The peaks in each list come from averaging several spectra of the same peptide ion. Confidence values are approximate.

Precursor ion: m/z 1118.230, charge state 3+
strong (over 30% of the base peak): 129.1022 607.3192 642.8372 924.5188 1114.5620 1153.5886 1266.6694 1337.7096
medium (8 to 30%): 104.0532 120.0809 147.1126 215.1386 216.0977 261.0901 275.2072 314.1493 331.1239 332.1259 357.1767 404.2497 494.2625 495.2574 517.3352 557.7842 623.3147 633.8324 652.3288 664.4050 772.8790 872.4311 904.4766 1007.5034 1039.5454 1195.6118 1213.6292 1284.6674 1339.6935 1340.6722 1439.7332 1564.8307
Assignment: ELGTKDDLLEVAMELEN(deam)IALN(deam)DPYFIEKK, highly likely, 90%
Calculated monoisotopic mass: 3351.6684 Da
Source protein: Citrate synthase (gltA, P0ABH7)
Residues: 329-357
Labelled peaks:
| m/z | ion |
|---|---|
| 147.1126 | y1 |
| 275.2072 | y2 |
| 404.2497 | y3 |
| 517.3352 | y4 |
| 664.4050 | y5 |
| 924.5188 | y7 |
| 1039.5454 | y8 |
| 872.4311 | b8 |
| 1114.5620 | b10 |
| 557.7842 | b10++ |
| 1213.6292 | b11 |
| 607.3192 | b11++ |
| 1284.6674 | b12 |
| 642.8372 | b12++ |
| 772.8790 | b14++ |
| 129.1022 | y1-H2O |
| 314.1493 | b6-NH3++ |
| 1195.6118 | b11-H2O |
| 633.8324 | b12-H2O++ |
| 215.1386 | a2 |
| 261.0901 | int(ME) |
| 332.1259 | int(AME) |
| 104.0532 | immonium M |
| 120.0809 | immonium F |

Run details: The sample material stems from Escherichia coli. Acquired with HCD fragmentation.